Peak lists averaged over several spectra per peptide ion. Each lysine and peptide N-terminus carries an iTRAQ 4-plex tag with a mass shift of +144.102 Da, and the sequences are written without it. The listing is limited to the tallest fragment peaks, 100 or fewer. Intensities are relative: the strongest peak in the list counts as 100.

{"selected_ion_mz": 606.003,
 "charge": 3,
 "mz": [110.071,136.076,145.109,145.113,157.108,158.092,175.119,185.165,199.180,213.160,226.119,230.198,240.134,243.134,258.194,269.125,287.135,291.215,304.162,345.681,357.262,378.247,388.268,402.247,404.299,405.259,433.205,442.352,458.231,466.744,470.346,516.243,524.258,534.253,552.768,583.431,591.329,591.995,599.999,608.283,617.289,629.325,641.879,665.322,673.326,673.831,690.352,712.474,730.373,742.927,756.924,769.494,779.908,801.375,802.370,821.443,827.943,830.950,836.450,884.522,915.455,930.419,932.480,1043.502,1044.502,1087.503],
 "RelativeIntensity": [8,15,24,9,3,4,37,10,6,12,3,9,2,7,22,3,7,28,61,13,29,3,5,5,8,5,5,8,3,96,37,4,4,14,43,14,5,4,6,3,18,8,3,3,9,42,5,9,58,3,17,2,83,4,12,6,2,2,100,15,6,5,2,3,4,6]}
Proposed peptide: LVIIEGDLERTEER
Estimated confidence: 99%
Also possible: n/a
Elemental formula: C75[13C]3H134N21[15N]O27; Backbone bonds with an ion: 12 of 13
Explained peaks:
145.11,whole tag
157.11,y1-H2O
158.09,y1-NH3
175.12,y1
185.17,int. VI-CO
213.16,int. VI
230.20,a1
243.13,int. IE
258.19,b1
287.14,y2-NH3
304.16,y2
345.68,y5++
357.26,b2
433.21,y3
442.35,a3
458.23,y7-NH3++
466.74,y7++
470.35,b3
516.24,y4-H2O
524.26,y8++
534.25,y4
552.77,y9++
583.43,b4
600.00,precursor-H2O+++
608.28,y10-H2O++
617.29,y10++
641.88,b10++
665.32,y11-NH3++
673.33,y5-NH3
673.83,y11++
690.35,y5
712.47,b5
730.37,y12++
756.92,b12++
769.49,b6
779.91,y13++
802.37,y6-NH3
821.44,b13++
884.52,b7
915.46,y7-NH3
932.48,y7
1087.50,y9-NH3

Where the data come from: Origin (species): Plasmodium falciparum. For these spectra the fragmentation method was HCD.